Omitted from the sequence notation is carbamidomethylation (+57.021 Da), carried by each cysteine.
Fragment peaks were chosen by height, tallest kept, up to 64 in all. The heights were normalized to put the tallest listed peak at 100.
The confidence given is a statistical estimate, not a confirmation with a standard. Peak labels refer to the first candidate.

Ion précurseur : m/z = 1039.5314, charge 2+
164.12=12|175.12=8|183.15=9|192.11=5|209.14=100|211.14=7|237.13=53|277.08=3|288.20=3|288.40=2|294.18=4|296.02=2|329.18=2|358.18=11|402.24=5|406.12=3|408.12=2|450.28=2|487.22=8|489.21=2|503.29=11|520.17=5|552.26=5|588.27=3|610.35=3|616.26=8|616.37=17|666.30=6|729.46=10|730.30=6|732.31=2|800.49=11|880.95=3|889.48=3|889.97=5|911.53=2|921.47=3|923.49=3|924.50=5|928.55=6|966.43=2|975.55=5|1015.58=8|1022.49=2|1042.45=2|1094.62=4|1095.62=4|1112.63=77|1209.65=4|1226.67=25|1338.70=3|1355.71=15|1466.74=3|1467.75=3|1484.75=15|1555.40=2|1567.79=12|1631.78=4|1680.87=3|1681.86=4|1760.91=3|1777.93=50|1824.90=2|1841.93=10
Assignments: 209.14 [a2], 1112.63 [y10], 237.13 [b2], 1777.93 [y16-CH4SO], 1226.67 [y11], 616.37 [y5], 1355.71 [y12], 1484.75 [y13], 1567.79 [y14-CH4SO], 358.18 [PLM[Oxidation] internal], 503.29 [y4], 800.49 [y7], 729.46 [y6], 1841.93 [y16], 183.15 [PL-CO internal], 487.22 [PLM[Oxidation]E internal], 1015.58 [y9], 175.12 [y1], 616.26 [PLM[Oxidation]EE internal], 211.14 [PL internal], 666.30 [b12-H2O²⁺], 928.55 [y8], 730.30 [PLM[Oxidation]EEN internal], 402.24 [y3], 520.17 [M[Oxidation]EEN internal], 1095.62 [y10-NH3], 1209.65 [y11-NH3], 1094.62 [y10-H2O], 1681.86 [y15-CH4SO isotope], 1631.78 [y14], 1338.70 [y12-NH3], 921.47 [y16²⁺], 1467.75 [y13-NH3], 406.12 [M[Oxidation]EE internal], 1680.87 [y15-CH4SO], 277.08 [M[Oxidation]E internal], 1466.74 [y13-H2O], 288.20 [y2], 610.35 [PSQAIL internal], 911.53 [y8-NH3], 329.18 [LTN internal], 1824.90 [y16-NH3], 966.43 [b8]
Best match: HVPLM[Oxidation]EENPSQAILTNIR
ID confidence: secure, 99%
Other candidates: n/a
Formula: C89H148N26O29S | Theoretical neutral mass: 2077.0626 Da | Error: -6.9 ppm | Share of listed intensity explained: 88% | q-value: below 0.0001 | Organism: Flavobacterium johnsoniae | Neutral mass: 2077.048 Da

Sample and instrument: Source organism: Flavobacterium johnsoniae UW101. Digestion: trypsin. The spectra were recorded on Orbitrap Fusion Lumos.